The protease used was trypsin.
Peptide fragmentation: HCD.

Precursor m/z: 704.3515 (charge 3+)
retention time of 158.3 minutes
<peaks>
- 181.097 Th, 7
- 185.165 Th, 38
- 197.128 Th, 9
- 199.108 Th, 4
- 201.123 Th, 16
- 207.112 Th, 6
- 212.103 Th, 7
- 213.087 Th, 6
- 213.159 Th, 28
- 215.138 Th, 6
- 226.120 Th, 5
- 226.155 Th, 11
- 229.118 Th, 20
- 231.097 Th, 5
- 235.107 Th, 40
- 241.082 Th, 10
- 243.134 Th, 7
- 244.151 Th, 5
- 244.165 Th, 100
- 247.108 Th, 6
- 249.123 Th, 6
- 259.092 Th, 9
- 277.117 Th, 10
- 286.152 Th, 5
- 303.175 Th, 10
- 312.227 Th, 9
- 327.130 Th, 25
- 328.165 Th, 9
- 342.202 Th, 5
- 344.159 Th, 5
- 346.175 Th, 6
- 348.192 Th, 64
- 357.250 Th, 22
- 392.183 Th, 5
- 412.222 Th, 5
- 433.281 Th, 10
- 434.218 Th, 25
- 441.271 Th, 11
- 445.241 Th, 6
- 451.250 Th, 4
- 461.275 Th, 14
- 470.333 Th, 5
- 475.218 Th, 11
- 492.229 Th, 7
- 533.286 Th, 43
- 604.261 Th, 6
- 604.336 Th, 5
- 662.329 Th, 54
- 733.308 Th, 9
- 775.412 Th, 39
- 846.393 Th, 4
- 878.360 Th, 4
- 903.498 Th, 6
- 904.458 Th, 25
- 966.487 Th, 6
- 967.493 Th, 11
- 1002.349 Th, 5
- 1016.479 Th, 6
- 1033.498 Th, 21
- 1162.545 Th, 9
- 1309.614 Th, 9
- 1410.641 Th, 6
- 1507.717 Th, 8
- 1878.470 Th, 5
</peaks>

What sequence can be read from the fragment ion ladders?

The precursor ion at m/z 704.3515 carries charge 3+, so its neutral mass is 2110.033 Da.

The y ions, taken from the C-terminus, build up from water plus a proton (19.018):
y2 303.175: +284.157 = a mass that would fit Q + R
y3 434.218: +131.043 = M
y4 533.286: +99.068 = V
y5 662.329: +129.043 = E
y6 775.412: +113.083 = L/I
y7 904.458: +129.046 = E
y8 1033.498: +129.040 = E
y9 1162.545: +129.047 = E
y10 1309.614: +147.069 = F
y12 1507.717: +198.103 = a mass that would fit P + T
The gap from the last y ion to the whole peptide (MH+) is 603.32, which corresponds to residues left unassigned

The b ions, taken from the N-terminus, build up from a proton (1.007):
b2 213.159: +212.152 = a mass that would fit L/I + V
b3 312.227: +99.068 = V
b4 441.271: +129.044 = E
b5 604.336: +163.065 = Y

Putting the steps together: [212.152]VEY[198.103]FEEELEVM[284.157]. This is not a full sequence. I and L are not distinguished.

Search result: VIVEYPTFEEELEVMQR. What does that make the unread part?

VI accounts for the 212.152 gap (calc. 212.152).
PT accounts for the 198.103 gap (calc. 198.100).
QR accounts for the 284.157 gap (calc. 284.160).
The peptide's calculated mass is 2110.029 Da.

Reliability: 99%
Labelled peaks: y5 (662.329), y4 (533.286), y6 (775.412), a2 (185.165), b2 (213.159), y3 (434.218), y7 (904.458), y8 (1033.498), internal PTFE (475.218), b4 (441.271), y2 (303.175), internal PTFEEE (733.308), y10 (1309.614), internal PTF-H2O (328.165), b3 (312.227), y9 (1162.545), y12 (1507.717), internal PTF (346.175), y11 (1410.641), y8-NH3 (1016.479), internal PTFEE (604.261), internal VEY (392.183), b5 (604.336), internal IVE (342.202), y2-NH3 (286.152)